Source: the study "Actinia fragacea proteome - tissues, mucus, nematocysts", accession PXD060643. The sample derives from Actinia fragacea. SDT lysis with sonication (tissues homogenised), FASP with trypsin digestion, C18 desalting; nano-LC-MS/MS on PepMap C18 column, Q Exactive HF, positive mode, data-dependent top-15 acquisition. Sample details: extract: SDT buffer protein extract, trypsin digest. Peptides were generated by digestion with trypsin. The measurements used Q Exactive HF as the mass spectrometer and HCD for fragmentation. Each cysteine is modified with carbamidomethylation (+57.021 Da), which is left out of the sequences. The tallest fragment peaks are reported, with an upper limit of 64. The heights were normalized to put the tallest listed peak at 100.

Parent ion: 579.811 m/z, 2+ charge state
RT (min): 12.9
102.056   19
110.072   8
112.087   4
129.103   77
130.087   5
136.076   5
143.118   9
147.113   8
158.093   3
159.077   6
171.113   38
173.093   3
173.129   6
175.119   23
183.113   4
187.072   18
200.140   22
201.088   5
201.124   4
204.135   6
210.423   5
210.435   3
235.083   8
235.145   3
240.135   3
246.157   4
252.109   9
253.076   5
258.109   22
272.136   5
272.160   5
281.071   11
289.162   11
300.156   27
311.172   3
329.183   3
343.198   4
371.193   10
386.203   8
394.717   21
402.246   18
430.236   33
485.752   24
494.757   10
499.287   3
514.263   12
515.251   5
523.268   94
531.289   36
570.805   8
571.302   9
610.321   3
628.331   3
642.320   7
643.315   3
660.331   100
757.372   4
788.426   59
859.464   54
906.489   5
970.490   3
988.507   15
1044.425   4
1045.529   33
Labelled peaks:
175.12 → y1
289.16 → y2
402.25 → y3
531.29 → y4
660.33 → y5
788.43 → y6
394.72 → y6^2
859.46 → y7
430.24 → y7^2
988.51 → y8
494.76 → y8^2
1045.53 → y9
523.27 → y9^2
171.11 → b2
300.16 → b3
371.19 → b4
499.29 → b5
628.33 → b6
757.37 → b7
158.09 → y1-17
272.14 → y2-17
514.26 → y4-17
642.32 → y5-18
386.20 → y6-17^2
970.49 → y8-18
485.75 → y8-18^2
610.32 → b6-18
143.12 → a2
272.16 → a3
343.20 → a4
570.81 → precursor-18^2
571.30 → precursor-17^2
159.08 → internal GE-28
173.09 → internal EA-28
187.07 → internal GE
200.14 → internal AK
201.09 → internal EA
258.11 → internal GEA
311.17 → internal EAK-18
329.18 → internal EAK
102.06 → immonium E
112.09 → immonium R-17
Best match: IGEAKEELNR (0.99)
Modified residues: none; Elemental formula: C48H83N15O18; Intensity explained: 81%; From protein: ADP-ribosylation factor (LOC116301791, A0A6P8IJ18); Position in protein: 100-109; Measured neutral mass: 1157.607 Da; Order not shown by the fragments: none